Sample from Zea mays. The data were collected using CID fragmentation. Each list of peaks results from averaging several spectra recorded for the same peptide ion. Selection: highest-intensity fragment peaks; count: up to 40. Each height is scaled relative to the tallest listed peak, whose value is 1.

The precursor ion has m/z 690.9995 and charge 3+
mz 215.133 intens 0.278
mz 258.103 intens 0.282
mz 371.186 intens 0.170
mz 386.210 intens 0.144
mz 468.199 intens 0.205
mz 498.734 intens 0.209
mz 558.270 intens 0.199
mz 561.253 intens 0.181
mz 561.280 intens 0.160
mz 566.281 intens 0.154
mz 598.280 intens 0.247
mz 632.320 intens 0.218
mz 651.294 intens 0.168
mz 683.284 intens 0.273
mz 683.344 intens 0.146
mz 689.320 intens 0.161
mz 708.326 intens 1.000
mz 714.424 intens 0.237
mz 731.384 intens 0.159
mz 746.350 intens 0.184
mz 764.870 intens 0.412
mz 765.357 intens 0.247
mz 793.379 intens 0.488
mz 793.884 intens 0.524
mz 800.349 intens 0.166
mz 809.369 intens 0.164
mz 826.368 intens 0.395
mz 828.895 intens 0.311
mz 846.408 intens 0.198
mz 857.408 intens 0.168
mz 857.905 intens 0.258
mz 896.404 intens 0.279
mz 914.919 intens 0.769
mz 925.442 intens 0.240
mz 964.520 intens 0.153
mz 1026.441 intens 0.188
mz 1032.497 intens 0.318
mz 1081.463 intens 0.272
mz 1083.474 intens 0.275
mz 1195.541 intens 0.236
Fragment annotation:
ion	m/z
y5	561.253
y6 +Q	689.320
y7 +H	826.368
y8 +V	925.442
y9++ +A	498.734
y13++	708.326
y14++ +I	764.870
y15++ +G	793.379
y16++ +A	828.895
y17++ +G	857.408
y18++ +N(deam)	914.919
b5-H2O	468.199
a2	215.133
y15++ isotope	793.884
y17++ isotope	857.905
First choice: EIN(deam)GAGINASFAVHQDVDGR (99%)
PTMs: deamidation on N3 | Chemical formula: C87H135N27O32 | Monoisotopic mass: 2069.9766 Da | Explained intensity: 52% | Cleavages seen: 11 of 19